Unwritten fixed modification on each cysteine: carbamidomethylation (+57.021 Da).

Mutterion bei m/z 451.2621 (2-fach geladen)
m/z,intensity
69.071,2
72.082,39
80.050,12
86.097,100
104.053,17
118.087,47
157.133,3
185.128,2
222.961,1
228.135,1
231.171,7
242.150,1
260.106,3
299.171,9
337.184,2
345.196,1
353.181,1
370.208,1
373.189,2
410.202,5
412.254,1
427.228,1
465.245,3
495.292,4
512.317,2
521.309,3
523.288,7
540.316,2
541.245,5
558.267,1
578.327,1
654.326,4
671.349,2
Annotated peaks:
- 118.087: y1
- 231.171: y2
- 185.128: b2
- 299.171: b3
- 412.254: b4
- 540.316: b6
- 671.349: b7
- 523.288: b6-NH3
- 654.326: b7-NH3
- 157.133: a2
- 512.317: a6
- 228.135: int. NL
- 242.150: int. LAG
- 260.106: int. AGM
- 370.208: int. ANLA
- 373.189: int. LAGM
- 72.082: imm. V
- 86.097: imm. L/I
- 104.053: imm. M
Likeliest peptide: IANLAGMIV - secure, 99%
Chemical formula: C40H72N10O11S | Theoretical neutral mass: 900.5103 Da | Matched intensity: 86% | Cleavages seen: 6 of 8 | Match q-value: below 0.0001 | Taxon: Nitrososphaera viennensis | Precursor neutral mass: 900.510 Da | Stretches of unproven order: I1-A2, A5-G6

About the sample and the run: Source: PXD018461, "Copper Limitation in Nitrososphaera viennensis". Species sampled: Nitrososphaera viennensis EN76. Sample conditions: strain: EN76; material: cells; treatment: copper limitation (TETA chelator); time: 13 days; extract: TRIzol protein extract. enzyme=trypsin. For these measurements the instrument was Q Exactive Plus. Charge deconvolution was applied to those fragments whose charge was readable.